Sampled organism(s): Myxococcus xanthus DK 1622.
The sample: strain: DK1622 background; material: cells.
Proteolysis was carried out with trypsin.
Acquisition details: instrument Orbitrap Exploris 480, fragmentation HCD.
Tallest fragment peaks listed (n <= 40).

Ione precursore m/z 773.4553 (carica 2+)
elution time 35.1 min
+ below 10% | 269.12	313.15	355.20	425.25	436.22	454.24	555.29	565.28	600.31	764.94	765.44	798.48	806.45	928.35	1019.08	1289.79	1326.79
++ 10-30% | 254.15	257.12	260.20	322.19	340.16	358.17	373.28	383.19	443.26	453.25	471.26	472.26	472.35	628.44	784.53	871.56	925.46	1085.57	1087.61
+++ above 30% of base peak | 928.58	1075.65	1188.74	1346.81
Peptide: AQGTLFGSGVGVVLLK, 99%
PTMs: none; Chemical formula: C71H120N18O20; Precursor error: +2.2 ppm; Intensity explained: 73%; Bond coverage: 11 of 15; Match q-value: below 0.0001; Species: Myxococcus xanthus
Assigned peaks: 260.20 (y2) | 373.28 (y3) | 472.35 (y4) | 628.44 (y6) | 784.53 (y8) | 871.56 (y9) | 928.58 (y10) | 1075.65 (y11) | 1188.74 (y12) | 1289.79 (y13) | 1346.81 (y14) | 257.12 (b3) | 358.17 (b4) | 471.26 (b5) | 340.16 (b4-H2O) | 453.25 (b5-H2O) | 454.24 (b5-NH3) | 600.31 (b6-H2O) | 443.26 (a5) | 764.94 (prec-NH3 2+) | 765.44 (prec-NH3 2+ M+1)